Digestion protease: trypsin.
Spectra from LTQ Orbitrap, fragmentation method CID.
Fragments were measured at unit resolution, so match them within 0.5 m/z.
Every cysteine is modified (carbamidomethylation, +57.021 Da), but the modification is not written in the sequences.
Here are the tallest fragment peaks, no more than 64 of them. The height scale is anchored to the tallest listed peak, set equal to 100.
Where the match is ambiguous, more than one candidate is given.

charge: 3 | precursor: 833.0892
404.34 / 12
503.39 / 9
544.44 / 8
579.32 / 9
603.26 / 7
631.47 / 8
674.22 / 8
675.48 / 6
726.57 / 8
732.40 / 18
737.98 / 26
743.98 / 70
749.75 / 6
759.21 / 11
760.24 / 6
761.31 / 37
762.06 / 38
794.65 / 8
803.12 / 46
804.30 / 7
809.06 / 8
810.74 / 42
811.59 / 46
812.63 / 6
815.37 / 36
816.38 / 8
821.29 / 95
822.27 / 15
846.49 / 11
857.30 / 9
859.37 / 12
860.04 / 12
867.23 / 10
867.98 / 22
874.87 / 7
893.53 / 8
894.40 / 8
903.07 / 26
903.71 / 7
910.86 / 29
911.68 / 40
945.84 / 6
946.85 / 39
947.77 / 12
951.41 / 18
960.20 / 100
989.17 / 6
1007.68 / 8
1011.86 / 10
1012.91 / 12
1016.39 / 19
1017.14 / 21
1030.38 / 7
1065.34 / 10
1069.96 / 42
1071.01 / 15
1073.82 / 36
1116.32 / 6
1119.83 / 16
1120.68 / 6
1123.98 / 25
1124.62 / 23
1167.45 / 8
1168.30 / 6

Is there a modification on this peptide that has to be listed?
No, there is none to report.

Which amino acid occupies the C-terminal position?
Arginine, R.

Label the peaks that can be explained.
404.34 y4, 503.39 y5, 631.47 y6, 732.40 y7, 846.49 y8, 544.44 y10++, 803.12 y15++, 859.37 y16++, 903.07 y17++, 960.20 y18++, 1016.39 y19++, 1073.82 y20++, 1123.98 y21++, 1167.45 y22++, 579.32 b5, 893.53 b8, 1007.68 y19-H2O++, 989.17 b18-H2O++

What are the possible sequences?
YSTNLNSLSSDLDKLNTQVATGR
Confidence: firm
Other contenders: none in contention